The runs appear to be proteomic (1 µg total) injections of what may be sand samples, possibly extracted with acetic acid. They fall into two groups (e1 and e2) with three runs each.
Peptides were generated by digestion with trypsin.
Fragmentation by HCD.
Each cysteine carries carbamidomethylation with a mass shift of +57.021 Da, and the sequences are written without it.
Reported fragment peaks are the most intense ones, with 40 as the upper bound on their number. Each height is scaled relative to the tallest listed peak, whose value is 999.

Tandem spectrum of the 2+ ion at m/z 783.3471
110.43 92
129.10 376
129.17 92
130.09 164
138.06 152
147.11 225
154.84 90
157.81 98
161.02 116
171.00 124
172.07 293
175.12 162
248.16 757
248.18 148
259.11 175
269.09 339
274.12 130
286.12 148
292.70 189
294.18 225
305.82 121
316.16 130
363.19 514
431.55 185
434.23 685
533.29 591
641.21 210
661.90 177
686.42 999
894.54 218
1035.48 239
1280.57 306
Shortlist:
* NGNSGTDNCIVADTK [high, 99%]
Modified residues: only the fixed ones | Elemental formula: C60H100N20O27S | Calculated monoisotopic mass: 1564.6787 Da | Precursor mass error: +0.6 ppm | Backbone bonds with an ion: 8 of 14 | Precursor neutral mass: 1564.680 Da
Assignments:
147.11 → y(1)
248.16 → y(2)
363.19 → y(3)
434.23 → y(4)
533.29 → y(5)
1035.48 → y(9)
1280.57 → y(12)
172.07 → b(2)
286.12 → b(3)
129.10 → y(1)-H2O
130.09 → y(1)-NH3
269.09 → b(3)-NH3
259.11 → internal GNS
274.12 → internal CI